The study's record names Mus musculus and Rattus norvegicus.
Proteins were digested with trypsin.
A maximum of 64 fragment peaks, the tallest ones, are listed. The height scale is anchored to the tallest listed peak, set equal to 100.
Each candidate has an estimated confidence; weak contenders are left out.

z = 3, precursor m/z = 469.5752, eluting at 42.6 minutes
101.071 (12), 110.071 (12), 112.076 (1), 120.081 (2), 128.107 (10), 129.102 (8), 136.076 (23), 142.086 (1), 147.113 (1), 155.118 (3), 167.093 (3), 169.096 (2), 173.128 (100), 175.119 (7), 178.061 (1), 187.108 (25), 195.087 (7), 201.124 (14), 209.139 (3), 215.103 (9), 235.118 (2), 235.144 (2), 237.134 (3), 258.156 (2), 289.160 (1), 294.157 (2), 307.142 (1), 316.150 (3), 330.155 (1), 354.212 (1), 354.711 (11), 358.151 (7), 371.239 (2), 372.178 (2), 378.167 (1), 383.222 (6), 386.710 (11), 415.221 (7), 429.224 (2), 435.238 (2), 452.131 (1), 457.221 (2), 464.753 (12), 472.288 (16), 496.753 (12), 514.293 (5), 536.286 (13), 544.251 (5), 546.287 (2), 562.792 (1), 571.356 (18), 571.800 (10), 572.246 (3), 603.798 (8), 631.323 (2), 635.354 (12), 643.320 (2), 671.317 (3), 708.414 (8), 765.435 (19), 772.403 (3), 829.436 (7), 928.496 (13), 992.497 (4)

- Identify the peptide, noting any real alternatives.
  TVDVYGHVTLM(ox)R
Match confidence: secure, 99%
Other contenders: n/a

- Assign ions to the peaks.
  110.07,H immonium
136.08,Y immonium
167.09,int. GH-CO
173.13,a2
175.12,y1
187.11,int. VD-CO
195.09,int. GH
201.12,b2
209.14,int. HV-CO
215.10,int. VD
237.13,int. HV
258.16,y2-CH4SO
294.16,int. GHV
316.15,b3
354.71,y6-CH4SO 2+
358.15,int. YGH
371.24,y3-CH4SO
378.17,int. DVY
386.71,y6 2+
415.22,b4
435.24,y3
457.22,int. VYGH
464.75,y8-CH4SO 2+
472.29,y4-CH4SO
496.75,y8 2+
536.29,y4
546.29,y9 2+
571.36,y5-CH4SO
571.80,y10-CH4SO 2+
603.80,y10 2+
635.35,y5
708.41,y6-CH4SO
765.44,y7-CH4SO
829.44,y7
928.50,y8-CH4SO
992.50,y8

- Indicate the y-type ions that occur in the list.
  y1, y3, y4, y5, y6, y7, y8, y9 and y10.

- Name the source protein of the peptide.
  Receptor-type tyrosine-protein phosphatase S (Ptprs, B0V2N1, Mus musculus), residues 1573 to 1584; number of other genes with the same peptide: 4.